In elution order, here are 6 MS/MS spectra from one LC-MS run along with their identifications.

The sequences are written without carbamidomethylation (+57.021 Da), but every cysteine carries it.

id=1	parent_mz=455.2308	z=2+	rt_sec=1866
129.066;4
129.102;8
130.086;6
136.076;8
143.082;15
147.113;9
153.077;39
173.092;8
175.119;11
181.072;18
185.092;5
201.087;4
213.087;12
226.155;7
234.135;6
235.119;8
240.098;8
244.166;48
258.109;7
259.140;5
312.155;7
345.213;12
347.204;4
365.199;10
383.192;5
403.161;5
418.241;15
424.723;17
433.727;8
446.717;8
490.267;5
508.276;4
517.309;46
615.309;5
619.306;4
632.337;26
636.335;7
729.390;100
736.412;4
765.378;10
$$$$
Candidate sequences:
- [Carbamyl]-HPDVAATR: 99%
Modifications: carbamylation on the N-terminus
Cleavages seen: 6 of 7
From protein: Catenin alpha-2 (CTNNA2, P26232)
Species: Homo sapiens
Fragment ions:
143.08  internal AA
153.08  a(1)
173.09  internal AT
175.12  y(1)
181.07  b(1)
185.09  internal PD-CO
213.09  internal PD
259.14  y(2)-NH3
312.16  internal PDV
347.20  y(3)
365.20  y(7) 2+
383.19  internal PDVA
418.24  y(4)
446.72  parent-NH3 2+
517.31  y(5)
615.31  y(6)-NH3
632.34  y(6)
729.39  y(7)

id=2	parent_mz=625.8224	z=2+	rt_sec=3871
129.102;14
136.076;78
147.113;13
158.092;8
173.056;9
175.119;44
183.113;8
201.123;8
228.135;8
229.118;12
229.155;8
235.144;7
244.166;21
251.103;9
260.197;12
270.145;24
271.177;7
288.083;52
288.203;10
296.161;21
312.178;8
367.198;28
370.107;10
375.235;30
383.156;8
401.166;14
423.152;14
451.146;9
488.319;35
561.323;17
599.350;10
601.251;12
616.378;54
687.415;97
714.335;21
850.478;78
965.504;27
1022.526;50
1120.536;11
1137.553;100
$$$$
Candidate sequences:
- LN[Deamidated]GDYAQLSLR: 99%
Modifications: deamidation on N2
Cleavages seen: 10 of 10
From protein: Cadherin-4 (CDH4, P55283)
Species: Homo sapiens
Fragment ions:
136.08  imm. Y
158.09  y(1)-NH3
173.06  internal N[Deamidated]G
175.12  y(1)
201.12  a(2)
229.12  b(2)
271.18  y(2)-NH3
288.08  internal N[Deamidated]GD
288.20  y(2)
375.24  y(3)
383.16  b(4)-H2O
401.17  b(4)
451.15  internal N[Deamidated]GDY
488.32  y(4)
599.35  y(5)-NH3
616.38  y(5)
687.42  y(6)
850.48  y(7)
965.50  y(8)
1022.53  y(9)
1120.54  y(10)-NH3
1137.55  y(10)

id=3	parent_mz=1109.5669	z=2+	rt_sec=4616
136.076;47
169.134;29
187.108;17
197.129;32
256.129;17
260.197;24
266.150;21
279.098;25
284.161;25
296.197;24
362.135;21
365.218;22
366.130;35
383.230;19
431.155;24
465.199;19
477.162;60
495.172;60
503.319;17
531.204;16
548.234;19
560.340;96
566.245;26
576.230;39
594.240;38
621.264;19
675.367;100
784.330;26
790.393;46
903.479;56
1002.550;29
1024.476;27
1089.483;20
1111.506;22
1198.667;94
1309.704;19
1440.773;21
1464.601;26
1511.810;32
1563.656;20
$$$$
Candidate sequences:
- ESYDVIANQPVVIDN[Deamidated]GSGVIK: 99%
Modifications: deamidation on N15
Cleavages seen: 12 of 20
From protein: Alpha-centractin (ACTR1A, P61163)
Species: Homo sapiens
Fragment ions:
136.08  imm. Y
169.13  internal PV-CO
197.13  internal PV
260.20  y(2)
279.10  internal YD
296.20  internal PVV
362.14  b(3)-H2O
366.13  internal SYD
465.20  internal SYDV
477.16  b(4)-H2O
495.17  b(4)
503.32  y(5)
560.34  y(6)
566.25  a(5)
576.23  b(5)-H2O
594.24  b(5)
675.37  y(7)
790.39  y(8)
903.48  y(9)
1002.55  y(10)
1198.67  y(12)
1309.70  y(13)-NH3
1440.77  y(14)
1511.81  y(15)

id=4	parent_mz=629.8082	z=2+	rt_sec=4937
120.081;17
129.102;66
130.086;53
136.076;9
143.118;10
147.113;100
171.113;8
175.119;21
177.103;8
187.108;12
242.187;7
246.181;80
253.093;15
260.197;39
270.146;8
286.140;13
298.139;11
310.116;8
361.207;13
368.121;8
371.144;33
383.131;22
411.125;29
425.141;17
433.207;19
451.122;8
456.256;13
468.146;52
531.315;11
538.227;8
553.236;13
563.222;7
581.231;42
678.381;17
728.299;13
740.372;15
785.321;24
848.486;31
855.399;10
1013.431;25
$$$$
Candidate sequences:
- [Carbamyl]-DDHGLFGLDVK: 99%
Modifications: carbamylation on the N-terminus
Cleavages seen: 8 of 10
From protein: Protocadherin-17 (PCDH17, O14917)
Species: Homo sapiens
Fragment ions:
120.08  imm. F
129.10  y(1)-H2O
130.09  y(1)-NH3
143.12  internal GL-CO
147.11  y(1)
171.11  internal GL
246.18  y(2)
253.09  internal DH
286.14  internal GLD
310.12  internal DHG
361.21  y(3)
383.13  a(3)
411.13  b(3)
433.21  internal FGLD
468.15  b(4)
531.32  y(5)
553.24  a(5)
563.22  b(5)-H2O
581.23  b(5)
678.38  y(6)
728.30  b(6)
785.32  b(7)
848.49  y(8)
1013.43  b(9)

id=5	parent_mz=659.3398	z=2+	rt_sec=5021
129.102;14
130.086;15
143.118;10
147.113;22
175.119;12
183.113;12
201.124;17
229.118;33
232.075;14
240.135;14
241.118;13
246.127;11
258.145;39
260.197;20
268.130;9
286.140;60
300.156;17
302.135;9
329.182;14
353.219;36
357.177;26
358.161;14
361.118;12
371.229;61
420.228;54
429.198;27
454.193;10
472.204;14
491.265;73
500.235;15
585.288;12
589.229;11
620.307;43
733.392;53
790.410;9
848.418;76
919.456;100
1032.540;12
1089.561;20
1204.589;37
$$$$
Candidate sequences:
- LN[Deamidated]GLADLEACIK: 99%
Modifications: deamidation on N2
Cleavages seen: 11 of 11
From protein: Prolyl endopeptidase-like (PREPL, Q4J6C6)
Species: Homo sapiens
Fragment ions:
129.10  y(1)-H2O
130.09  y(1)-NH3
147.11  y(1)
201.12  a(2)
229.12  b(2)
232.08  internal AC
258.15  a(3)
260.20  y(2)
268.13  b(3)-H2O
286.14  b(3)
300.16  internal LAD
357.18  internal N[Deamidated]GLA
358.16  internal DLE
361.12  internal EAC
420.23  y(3)
429.20  internal ADLE
491.27  y(4)
585.29  b(6)
620.31  y(5)
733.39  y(6)
848.42  y(7)
919.46  y(8)
1032.54  y(9)
1089.56  y(10)
1204.59  y(11)

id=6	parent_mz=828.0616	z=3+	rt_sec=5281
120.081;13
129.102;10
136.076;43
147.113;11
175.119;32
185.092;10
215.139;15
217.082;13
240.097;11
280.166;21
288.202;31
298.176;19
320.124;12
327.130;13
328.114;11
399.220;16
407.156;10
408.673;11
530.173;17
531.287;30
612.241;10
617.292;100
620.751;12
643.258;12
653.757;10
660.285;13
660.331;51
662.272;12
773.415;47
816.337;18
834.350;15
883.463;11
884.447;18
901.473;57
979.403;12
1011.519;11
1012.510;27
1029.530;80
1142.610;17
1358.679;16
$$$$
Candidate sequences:
- [Acetyl]-HNHDLSSYQDTIQQLENELR: 90%
Modifications: acetylation on the N-terminus
Cleavages seen: 9 of 19
From protein: Neurofilament medium polypeptide (NEFM, P07197)
Species: Homo sapiens
Fragment ions:
136.08  imm. Y
175.12  y(1)
215.14  internal TI
217.08  internal DT
288.20  y(2)
407.16  internal YQD
531.29  y(4)
660.33  y(5)
773.42  y(6)
883.46  y(7)-H2O
884.45  y(7)-NH3
901.47  y(7)
1011.52  y(8)-H2O
1012.51  y(8)-NH3
1029.53  y(8)
1142.61  y(9)
1358.68  y(11)

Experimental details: The sample was obtained from Homo sapiens. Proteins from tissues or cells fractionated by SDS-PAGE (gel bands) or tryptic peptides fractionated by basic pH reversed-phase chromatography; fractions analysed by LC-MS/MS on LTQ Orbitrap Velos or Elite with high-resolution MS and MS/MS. The sample: clinical group: histologically normal; time: fetal; material: brain; extract: basic reversed-phase peptide fractionation; method: basic reversed-phase fractionation, LTQ Orbitrap Elite; fraction: 03. Protein digestion was performed with trypsin. These are HCD spectra.